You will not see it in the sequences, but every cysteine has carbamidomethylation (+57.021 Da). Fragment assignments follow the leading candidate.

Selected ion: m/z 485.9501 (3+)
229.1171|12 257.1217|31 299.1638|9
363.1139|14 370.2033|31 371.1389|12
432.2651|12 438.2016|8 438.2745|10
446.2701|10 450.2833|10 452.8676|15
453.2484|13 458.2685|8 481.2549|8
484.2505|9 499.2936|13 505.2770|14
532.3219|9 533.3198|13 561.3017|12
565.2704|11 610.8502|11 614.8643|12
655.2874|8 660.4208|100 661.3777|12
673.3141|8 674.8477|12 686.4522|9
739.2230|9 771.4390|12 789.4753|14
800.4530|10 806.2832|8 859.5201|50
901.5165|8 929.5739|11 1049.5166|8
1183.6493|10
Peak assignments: b4 at 370.2033; y3 at 450.2833; b5 at 484.2505; y11^2 at 614.8643; y5 at 660.4208; y6-NH3 at 771.4390; y7 at 859.5201
Plausible peptides: {"NIAANLAQPIFRK": "firm, 99%"}
Elemental formula: C66H110N20O17
Monoisotopic mass: 1454.8358 Da
Precursor mass error: -5.0 ppm
Protein match: Efflux transporter, outer membrane factor (OMF) lipoprotein, NodT family (SAMN05444388_104360, A0A1M5MYZ2)
Protein positions: 343-355
Protein's organism: Flavobacterium johnsoniae
Observed mass: 1454.828 Da
Order taken from the database: N1-I2, A7-Q8, P9-I10, F11-K13

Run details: Sampled organism(s): Flavobacterium johnsoniae. Recorded for this sample: medium: CYE medium. Protein cleavage by trypsin. Spectra were acquired on timsTOF Pro.